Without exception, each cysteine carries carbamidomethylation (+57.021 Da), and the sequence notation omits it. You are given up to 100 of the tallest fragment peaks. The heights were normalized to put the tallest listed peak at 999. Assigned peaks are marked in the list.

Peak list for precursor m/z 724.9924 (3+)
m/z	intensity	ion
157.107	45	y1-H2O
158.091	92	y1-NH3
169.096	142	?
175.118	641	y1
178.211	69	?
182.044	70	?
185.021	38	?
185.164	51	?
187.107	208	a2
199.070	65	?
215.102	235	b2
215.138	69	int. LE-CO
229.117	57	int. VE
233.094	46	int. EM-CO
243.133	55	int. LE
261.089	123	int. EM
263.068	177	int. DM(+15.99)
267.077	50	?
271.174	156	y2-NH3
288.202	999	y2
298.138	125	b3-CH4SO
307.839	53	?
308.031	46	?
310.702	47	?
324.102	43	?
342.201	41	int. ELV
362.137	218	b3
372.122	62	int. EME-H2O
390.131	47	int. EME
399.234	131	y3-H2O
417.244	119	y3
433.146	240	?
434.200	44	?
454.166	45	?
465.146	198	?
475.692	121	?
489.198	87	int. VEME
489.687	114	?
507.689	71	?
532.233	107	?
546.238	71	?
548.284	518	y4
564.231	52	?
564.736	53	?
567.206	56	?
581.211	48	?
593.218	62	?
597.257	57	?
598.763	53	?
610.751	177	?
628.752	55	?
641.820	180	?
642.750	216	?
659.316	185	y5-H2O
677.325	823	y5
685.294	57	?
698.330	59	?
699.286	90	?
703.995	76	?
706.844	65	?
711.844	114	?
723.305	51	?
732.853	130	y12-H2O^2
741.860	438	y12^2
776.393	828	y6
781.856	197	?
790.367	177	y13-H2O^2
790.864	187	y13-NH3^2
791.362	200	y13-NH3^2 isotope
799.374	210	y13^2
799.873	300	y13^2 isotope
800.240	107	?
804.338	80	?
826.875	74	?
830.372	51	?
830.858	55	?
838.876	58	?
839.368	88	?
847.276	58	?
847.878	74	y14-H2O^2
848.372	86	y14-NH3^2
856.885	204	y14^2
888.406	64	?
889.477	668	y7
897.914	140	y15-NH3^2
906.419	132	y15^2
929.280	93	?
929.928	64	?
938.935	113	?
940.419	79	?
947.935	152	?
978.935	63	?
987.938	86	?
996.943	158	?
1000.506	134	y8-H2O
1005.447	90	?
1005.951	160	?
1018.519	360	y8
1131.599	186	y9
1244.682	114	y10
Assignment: VDM(+15.99)VDDAELLELVEMEIR + a potassium ion in place of a proton (+37.956 Da) (site open) [0.90]
Protein: Elongation factor Tu (tuf, A5FIJ9) | Precursor neutral mass: 2171.955 Da

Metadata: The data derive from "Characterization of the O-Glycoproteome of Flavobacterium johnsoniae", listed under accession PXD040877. Species sampled: Flavobacterium johnsoniae UW101. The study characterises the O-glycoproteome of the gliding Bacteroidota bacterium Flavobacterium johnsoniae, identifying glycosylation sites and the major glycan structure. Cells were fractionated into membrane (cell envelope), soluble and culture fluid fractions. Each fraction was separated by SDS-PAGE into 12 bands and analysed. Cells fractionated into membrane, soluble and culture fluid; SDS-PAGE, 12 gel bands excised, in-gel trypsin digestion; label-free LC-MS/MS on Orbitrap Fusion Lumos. The protease here was trypsin. Source instrument: Orbitrap Fusion Lumos.